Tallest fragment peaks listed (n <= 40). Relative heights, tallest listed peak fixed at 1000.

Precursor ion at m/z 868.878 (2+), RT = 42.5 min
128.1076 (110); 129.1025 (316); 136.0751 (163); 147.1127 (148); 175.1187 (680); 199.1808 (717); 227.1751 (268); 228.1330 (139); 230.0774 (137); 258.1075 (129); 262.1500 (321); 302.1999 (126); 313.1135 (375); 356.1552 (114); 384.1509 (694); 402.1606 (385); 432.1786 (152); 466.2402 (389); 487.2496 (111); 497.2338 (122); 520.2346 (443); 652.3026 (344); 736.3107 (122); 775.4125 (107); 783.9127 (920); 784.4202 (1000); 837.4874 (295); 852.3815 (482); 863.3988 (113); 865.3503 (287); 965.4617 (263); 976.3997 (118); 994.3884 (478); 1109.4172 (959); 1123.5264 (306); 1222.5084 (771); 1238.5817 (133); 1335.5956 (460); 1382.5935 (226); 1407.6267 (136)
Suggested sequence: N(+0.98)GGTALLDEETDEESR
Confidence: near certain
Elemental formula: C68H109N19O34 | Explained intensity: 53% | Backbone bonds with an ion: 10 of 15 | Source protein: SAP domain-containing protein (PHATRDRAFT_48676, B7G829) | Residues: 92-107 | Species: Phaeodactylum tricornutum | Neutral mass: 1735.741 Da | Order not shown by the fragments: N1-G3, T4-A5, T11-D12
Identified fragments:
128.1076 (110) <unassigned>; 129.1025 (316) <unassigned>; 136.0751 (163) <unassigned>; 147.1127 (148) <unassigned>; 175.1187 (680) <y_1>; 199.1808 (717) <LL-CO internal>; 227.1751 (268) <LL internal>; 228.1330 (139) <unassigned>; 230.0774 (137) <b_3>; 258.1075 (129) <unassigned>; 262.1500 (321) <y_2>; 302.1999 (126) <unassigned>; 313.1135 (375) <b_4-H2O>; 356.1552 (114) <unassigned>; 384.1509 (694) <b_5-H2O>; 402.1606 (385) <b_5>; 432.1786 (152) <unassigned>; 466.2402 (389) <unassigned>; 487.2496 (111) <unassigned>; 497.2338 (122) <b_6-H2O>; 520.2346 (443) <y_4>; 652.3026 (344) <unassigned>; 736.3107 (122) <y_6>; 775.4125 (107) <unassigned>; 783.9127 (920) <unassigned>; 784.4202 (1000) <unassigned>; 837.4874 (295) <unassigned>; 852.3815 (482) <unassigned>; 863.3988 (113) <unassigned>; 865.3503 (287) <y_7>; 965.4617 (263) <unassigned>; 976.3997 (118) <unassigned>; 994.3884 (478) <y_8>; 1109.4172 (959) <y_9>; 1123.5264 (306) <unassigned>; 1222.5084 (771) <y_10>; 1238.5817 (133) <unassigned>; 1335.5956 (460) <y_11>; 1382.5935 (226) <unassigned>; 1407.6267 (136) <unassigned>

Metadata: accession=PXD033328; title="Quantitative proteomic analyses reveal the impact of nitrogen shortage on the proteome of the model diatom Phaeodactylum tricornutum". The biological source of the sample is Phaeodactylum tricornutum. The sample: strain: Pt1 CCMP2561; material: cells; time: 7 days. Digestion of the proteins employed trypsin. Recorded with HCD fragmentation (instrument: Q Exactive HF).